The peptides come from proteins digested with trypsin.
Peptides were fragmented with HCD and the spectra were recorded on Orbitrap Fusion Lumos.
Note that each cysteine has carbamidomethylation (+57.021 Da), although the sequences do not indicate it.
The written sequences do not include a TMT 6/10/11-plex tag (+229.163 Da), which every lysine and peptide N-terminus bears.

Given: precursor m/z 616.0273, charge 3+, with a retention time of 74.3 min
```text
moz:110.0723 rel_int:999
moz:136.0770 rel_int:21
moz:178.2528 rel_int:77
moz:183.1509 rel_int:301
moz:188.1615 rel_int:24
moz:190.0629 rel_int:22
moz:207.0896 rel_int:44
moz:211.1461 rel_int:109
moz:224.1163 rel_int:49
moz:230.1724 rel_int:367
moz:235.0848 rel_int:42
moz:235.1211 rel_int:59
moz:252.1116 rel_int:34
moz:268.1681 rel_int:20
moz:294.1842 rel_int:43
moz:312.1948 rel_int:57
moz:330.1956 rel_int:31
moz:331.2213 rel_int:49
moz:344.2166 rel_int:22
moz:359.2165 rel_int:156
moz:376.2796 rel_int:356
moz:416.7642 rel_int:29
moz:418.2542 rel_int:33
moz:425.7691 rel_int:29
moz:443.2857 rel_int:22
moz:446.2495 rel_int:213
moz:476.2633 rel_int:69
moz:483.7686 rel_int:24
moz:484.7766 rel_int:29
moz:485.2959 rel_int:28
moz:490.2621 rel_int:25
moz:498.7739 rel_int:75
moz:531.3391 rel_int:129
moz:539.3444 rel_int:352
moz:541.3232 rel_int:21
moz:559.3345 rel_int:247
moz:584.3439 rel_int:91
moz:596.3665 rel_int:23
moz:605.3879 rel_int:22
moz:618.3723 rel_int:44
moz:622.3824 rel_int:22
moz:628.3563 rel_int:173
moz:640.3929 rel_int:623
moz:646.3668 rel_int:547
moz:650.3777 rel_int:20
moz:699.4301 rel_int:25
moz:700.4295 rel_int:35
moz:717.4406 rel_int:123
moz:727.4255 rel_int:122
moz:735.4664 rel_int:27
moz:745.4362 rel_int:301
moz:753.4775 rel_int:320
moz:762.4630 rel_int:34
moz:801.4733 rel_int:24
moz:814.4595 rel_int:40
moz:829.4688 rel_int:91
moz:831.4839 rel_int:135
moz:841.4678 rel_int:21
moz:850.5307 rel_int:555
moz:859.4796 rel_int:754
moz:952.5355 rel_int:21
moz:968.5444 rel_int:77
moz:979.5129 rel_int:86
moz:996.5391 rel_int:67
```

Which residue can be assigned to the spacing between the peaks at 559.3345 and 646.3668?
The gap equals 87.0323 and corresponds to serine (S), which has a residue mass of 87.0320.

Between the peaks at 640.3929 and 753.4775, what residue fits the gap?
Observed 113.0846, residue mass 113.0841, matched to leucine or isoleucine (L/I).

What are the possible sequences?
Q[Deamidated]SISVNHPLTYK
Confidence: 99%
Lower-ranked matches: -

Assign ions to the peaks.
* 110.0723 = imm H
* 859.4796 = b6
* 640.3929 = y3
* 850.5307 = y5
* 646.3668 = b4
* 230.1724 = whole tag
* 376.2796 = y1
* 539.3444 = y2
* 753.4775 = y4
* 183.1509 = internal-PL-CO
* 745.4362 = b5
* 559.3345 = b3
* 446.2495 = b2
* 628.3563 = b4-H2O
* 359.2165 = b1
* 831.4839 = a6
* 531.3391 = a3
* 717.4406 = a5
* 727.4255 = b5-H2O
* 211.1461 = internal-PL
* 979.5129 = b7-NH3
* 968.5444 = a7
* 498.7739 = b7²⁺
* 996.5391 = b7
* 235.1211 = internal-HP
* 312.1948 = internal-PLT
* 331.2213 = a1
* 224.1163 = internal-NH-CO
* 618.3723 = a4
* 294.1842 = internal-PLT-H2O
* 252.1116 = internal-NH
* 418.2542 = a2
* 425.7691 = y5²⁺
* 416.7642 = y5-H2O²⁺
* 485.2959 = y6-H2O²⁺
* 735.4664 = y4-H2O
* 490.2621 = b7-NH3²⁺
* 622.3824 = y3-H2O
* 136.0770 = imm Y
* 841.4678 = b6-H2O
* 541.3232 = b3-H2O

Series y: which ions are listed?
y1, y2, y3, y4 and y5.